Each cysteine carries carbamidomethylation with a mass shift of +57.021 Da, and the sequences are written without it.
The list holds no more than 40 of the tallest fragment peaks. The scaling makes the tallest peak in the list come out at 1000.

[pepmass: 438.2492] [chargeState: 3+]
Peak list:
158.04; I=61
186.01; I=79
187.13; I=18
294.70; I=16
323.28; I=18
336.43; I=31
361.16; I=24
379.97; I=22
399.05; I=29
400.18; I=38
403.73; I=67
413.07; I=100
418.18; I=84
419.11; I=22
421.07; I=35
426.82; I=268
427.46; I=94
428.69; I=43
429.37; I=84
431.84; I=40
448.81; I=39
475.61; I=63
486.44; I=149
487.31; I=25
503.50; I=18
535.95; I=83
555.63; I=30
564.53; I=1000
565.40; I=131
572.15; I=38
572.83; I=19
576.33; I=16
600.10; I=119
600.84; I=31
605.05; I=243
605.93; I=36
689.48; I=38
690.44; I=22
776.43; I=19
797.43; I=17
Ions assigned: {"379.97": "y7^2+", "429.37": "y8^2+", "486.44": "y9^2+", "535.95": "y10^2+", "564.53": "y11^2+", "600.10": "y12^2+", "186.01": "b2", "158.04": "a2"}
Top hit: NAGVNVLGTPSRK
Assignment confidence: high, 99%
Other contenders: n/a
Modifications: none
Formula: C55H97N19O18
Theoretical neutral mass: 1311.7259 Da
Mass error: -0.1 ppm
Intensity explained: 48%
Backbone bonds with an ion: 6 of 12
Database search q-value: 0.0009
Protein: Uncharacterized protein (CHLRE_06g280050v5, A0A2K3DPK1)
Position in protein: 710-722

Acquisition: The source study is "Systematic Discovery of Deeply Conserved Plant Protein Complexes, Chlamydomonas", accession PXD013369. The sample originates from Chlamydomonas reinhardtii. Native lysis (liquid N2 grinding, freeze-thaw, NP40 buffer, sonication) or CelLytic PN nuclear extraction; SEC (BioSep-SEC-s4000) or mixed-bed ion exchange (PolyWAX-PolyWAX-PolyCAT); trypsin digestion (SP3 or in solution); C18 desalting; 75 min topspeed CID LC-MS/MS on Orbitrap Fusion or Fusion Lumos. Conditions of this sample: run type: fraction series; strain: UTEX 2337 (cell wall-less); material: whole cells; extract: nuclear extract (CelLytic PN kit); method: size exclusion fractionation (BioSep-SEC-s4000), Orbitrap Fusion; fraction: 27. Enzyme: trypsin. Fragment masses are of low resolution, good to about 0.5 m/z.